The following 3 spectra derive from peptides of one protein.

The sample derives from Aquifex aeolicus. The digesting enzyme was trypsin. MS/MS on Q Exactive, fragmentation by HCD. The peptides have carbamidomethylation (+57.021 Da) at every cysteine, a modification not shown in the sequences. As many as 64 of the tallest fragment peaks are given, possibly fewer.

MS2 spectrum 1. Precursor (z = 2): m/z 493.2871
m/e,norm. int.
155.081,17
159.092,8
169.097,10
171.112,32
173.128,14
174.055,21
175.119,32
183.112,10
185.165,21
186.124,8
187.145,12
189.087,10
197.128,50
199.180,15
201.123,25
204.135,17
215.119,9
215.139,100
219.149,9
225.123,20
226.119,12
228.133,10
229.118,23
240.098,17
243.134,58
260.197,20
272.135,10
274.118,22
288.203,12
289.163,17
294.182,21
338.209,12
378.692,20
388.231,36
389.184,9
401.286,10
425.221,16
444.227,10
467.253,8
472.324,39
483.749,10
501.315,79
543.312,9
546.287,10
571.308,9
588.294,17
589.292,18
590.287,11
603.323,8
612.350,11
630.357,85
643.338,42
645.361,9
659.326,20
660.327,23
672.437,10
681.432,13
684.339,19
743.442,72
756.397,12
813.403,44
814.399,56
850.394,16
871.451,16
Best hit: ELLELVNR
How sure: 0.99
Interpreted peaks: 175.119 y1; 215.139 a2; 225.123 b2-H2O; 243.134 b2; 272.135 y2-NH3; 289.163 y2; 338.209 b3-H2O; 388.231 y3; 467.253 b4-H2O; 501.315 y4; 612.350 y5-H2O; 630.357 y5; 743.442 y6

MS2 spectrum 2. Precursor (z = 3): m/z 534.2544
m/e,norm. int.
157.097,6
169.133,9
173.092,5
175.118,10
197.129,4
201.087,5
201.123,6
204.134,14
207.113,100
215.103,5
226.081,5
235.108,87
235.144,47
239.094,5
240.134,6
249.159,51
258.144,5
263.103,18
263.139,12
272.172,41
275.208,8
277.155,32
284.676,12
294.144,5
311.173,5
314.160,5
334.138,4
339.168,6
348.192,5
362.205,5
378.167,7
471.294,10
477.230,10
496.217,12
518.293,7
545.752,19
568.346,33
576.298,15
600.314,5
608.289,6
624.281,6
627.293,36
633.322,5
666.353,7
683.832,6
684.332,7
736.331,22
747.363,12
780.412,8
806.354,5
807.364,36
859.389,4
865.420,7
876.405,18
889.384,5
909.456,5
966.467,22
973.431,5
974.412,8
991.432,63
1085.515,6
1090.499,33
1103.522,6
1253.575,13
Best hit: AYIYVDENDNEKK
How sure: 0.99
Interpreted peaks: 207.113 a2; 215.103 int VD; 235.108 b2; 235.144 int YV-CO; 240.134 int EK-H2O; 249.159 int YI-CO; 258.144 int EK; 263.139 int YV; 275.208 y2; 277.155 int YI; 348.192 b3; 378.167 int YVD; 496.217 y8^2; 518.293 y4; 545.752 y9^2; 627.293 y10^2; 633.322 y5; 683.832 y11^2; 684.332 y11^2 M+1; 747.363 y6; 876.405 y7; 973.431 y8-H2O; 974.412 y8-NH3; 991.432 y8; 1090.499 y9; 1253.575 y10

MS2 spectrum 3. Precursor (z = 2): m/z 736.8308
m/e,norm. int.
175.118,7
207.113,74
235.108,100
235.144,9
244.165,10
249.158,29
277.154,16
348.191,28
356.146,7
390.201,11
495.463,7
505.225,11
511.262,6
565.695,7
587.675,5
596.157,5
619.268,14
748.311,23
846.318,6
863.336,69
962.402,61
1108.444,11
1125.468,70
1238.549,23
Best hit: AYIYVDENDNEK
How sure: 0.99
Interpreted peaks: 207.113 a2; 235.108 b2; 249.158 int YI-CO; 277.154 int YI; 348.191 b3; 390.201 y3; 505.225 y4; 619.268 y5; 748.311 y6; 846.318 y7-NH3; 863.336 y7; 962.402 y8; 1108.444 y9-NH3; 1125.468 y9; 1238.549 y10

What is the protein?
Propionate--CoA ligase (acs, O67872).

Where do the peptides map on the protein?
AYIYVDENDNEK (98-109), AYIYVDENDNEKK (98-110), ELLELVNR (115-122).

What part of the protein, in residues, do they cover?
4% (21 of 510 residues).